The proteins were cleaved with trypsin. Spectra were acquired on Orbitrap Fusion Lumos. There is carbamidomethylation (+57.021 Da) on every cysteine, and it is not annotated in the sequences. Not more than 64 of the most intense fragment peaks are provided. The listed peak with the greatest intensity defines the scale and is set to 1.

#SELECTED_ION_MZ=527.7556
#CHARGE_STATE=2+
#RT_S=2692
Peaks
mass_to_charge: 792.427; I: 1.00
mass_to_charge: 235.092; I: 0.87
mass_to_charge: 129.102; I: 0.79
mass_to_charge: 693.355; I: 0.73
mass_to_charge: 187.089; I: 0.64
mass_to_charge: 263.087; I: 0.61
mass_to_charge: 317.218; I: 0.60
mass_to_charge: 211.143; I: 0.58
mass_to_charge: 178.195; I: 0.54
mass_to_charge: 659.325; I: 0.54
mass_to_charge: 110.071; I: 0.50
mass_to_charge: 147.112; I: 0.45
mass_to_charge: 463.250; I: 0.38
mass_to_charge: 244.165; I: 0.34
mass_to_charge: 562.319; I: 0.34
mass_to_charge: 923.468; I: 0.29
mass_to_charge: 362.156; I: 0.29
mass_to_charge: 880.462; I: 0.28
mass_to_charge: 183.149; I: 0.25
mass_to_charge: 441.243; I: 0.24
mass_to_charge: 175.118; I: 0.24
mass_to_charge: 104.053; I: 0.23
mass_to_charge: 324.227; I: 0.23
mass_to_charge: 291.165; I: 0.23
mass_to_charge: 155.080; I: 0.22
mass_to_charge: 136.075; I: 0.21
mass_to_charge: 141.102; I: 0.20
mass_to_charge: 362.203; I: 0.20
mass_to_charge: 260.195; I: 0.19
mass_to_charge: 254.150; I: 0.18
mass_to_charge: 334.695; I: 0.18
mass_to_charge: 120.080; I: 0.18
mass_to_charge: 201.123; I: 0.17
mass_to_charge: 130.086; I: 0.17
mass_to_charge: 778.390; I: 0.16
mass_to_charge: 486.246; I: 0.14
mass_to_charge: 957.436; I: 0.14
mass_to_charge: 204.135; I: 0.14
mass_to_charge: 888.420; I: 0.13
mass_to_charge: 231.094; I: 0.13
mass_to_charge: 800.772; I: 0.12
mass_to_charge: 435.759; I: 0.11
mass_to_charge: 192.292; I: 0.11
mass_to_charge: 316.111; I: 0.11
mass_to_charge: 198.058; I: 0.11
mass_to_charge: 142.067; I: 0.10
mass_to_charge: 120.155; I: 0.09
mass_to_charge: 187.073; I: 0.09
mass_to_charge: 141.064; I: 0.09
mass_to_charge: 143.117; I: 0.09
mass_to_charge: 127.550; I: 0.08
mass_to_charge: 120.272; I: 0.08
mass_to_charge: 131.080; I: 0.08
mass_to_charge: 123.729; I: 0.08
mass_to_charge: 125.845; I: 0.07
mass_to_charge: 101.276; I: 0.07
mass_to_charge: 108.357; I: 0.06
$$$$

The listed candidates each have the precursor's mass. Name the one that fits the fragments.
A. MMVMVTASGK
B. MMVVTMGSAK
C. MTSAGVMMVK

Candidate A. In terms of matched b and y ions, the counts are 11 for A, 7 for B and 2 for C.

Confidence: 0.99
Ions assigned: y8 at 792.427 | a2 at 235.092 | y1-H2O at 129.102 | y7 at 693.355 | b2 at 263.087 | y1 at 147.112 | y5 at 463.250 | y6 at 562.319 | y9 at 923.468 | b3 at 362.156 | imm. M at 104.053 | y3 at 291.165 | y4 at 362.203 | y1-NH3 at 130.086 | y2 at 204.135